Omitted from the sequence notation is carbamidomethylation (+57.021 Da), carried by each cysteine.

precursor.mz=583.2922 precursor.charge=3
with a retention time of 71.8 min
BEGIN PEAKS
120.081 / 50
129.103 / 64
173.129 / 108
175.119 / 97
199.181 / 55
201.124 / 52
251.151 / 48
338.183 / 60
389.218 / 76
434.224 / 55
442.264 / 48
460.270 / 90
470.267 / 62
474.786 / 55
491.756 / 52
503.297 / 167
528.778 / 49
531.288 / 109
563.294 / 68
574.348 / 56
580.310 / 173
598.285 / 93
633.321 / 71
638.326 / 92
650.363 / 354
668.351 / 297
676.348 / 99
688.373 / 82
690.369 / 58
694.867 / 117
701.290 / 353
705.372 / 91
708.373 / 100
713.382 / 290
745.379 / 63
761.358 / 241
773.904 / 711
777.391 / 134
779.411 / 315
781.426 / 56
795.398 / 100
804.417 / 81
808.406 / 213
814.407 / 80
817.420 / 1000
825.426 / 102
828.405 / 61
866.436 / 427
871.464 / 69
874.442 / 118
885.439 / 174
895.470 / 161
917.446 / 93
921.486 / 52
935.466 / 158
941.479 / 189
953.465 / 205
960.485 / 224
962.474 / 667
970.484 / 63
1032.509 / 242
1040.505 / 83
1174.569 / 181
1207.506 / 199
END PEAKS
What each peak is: 120.08 (imm(F)), 175.12 (y1), 251.15 (b2), 338.18 (b3), 503.30 (y4), 580.31 (b5), 650.36 (y5), 690.37 (b6-18), 708.37 (b6), 777.39 (b7-18), 779.41 (y6), 795.40 (b7), 866.44 (y7), 935.47 (y8-18), 953.47 (y8), 1040.51 (y9)
Proposed peptide: LHSLEQSSSEFNITR
Reliability: almost certain
Other contenders: nothing close
PTMs: none | Chemical formula: C74H118N22O27 | Precursor error: +0.6 ppm | Backbone bonds with an ion: 10 of 14 | Neutral mass: 1746.855 Da

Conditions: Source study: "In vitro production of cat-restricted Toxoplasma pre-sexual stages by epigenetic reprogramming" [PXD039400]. Organisms in this study: Homo sapiens and Toxoplasma gondii RH. The sample: strain: RH AP2XII-1 mAID / AP2XI-2 mAID; material: infected human foreskin fibroblast cells; genotype: AP2XII-1 and AP2XI-2 conditional double knockdown (auxin-inducible degron); treatment: indole-3-acetic acid (AP2 depletion); time: 48 h; medium: DMEM with 10% fetal bovine serum. Enzymatic digestion was performed using trypsin. Data acquired on Q Exactive HF.